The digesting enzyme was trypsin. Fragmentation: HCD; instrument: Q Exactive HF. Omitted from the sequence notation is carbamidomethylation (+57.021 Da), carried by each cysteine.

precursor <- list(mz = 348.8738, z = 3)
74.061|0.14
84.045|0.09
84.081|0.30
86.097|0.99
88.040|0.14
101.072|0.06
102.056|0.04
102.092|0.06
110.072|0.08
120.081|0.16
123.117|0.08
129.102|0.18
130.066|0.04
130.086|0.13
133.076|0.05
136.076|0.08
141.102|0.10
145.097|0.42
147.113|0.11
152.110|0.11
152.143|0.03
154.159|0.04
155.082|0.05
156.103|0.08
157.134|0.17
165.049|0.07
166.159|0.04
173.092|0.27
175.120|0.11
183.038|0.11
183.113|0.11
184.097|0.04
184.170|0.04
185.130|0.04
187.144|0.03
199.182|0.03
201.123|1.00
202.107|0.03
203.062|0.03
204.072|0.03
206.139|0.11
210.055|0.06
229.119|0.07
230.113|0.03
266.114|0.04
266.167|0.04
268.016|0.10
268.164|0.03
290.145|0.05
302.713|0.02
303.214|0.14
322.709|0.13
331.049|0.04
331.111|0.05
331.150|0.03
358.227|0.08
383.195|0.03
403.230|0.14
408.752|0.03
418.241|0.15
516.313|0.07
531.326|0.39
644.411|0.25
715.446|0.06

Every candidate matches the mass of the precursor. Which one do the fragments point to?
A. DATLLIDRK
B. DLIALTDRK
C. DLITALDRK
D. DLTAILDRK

Candidate D.

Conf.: almost certain
Peak labels: 201.12 = a_2 | 86.10 = immonium L/I | 145.10 = internal-TA-CO | 531.33 = y_4 | 84.08 = immonium K-NH3 | 173.09 = internal-TA | 644.41 = y_5 | 129.10 = y_1-H2O | 157.13 = internal-AI-CO | 418.24 = y_3 | 303.21 = y_2 | 88.04 = a_1 | 74.06 = y_1^2 | 130.09 = y_1-NH3 | 322.71 = y_5^2 | 147.11 = y_1 | 152.11 = y_2^2 | 358.23 = y_6^2 | 229.12 = b_2 | 715.45 = y_6 | 155.08 = internal-TA-H2O | 185.13 = internal-AI | 266.17 = y_4^2 | 408.75 = y_7^2 | 383.20 = b_4-H2O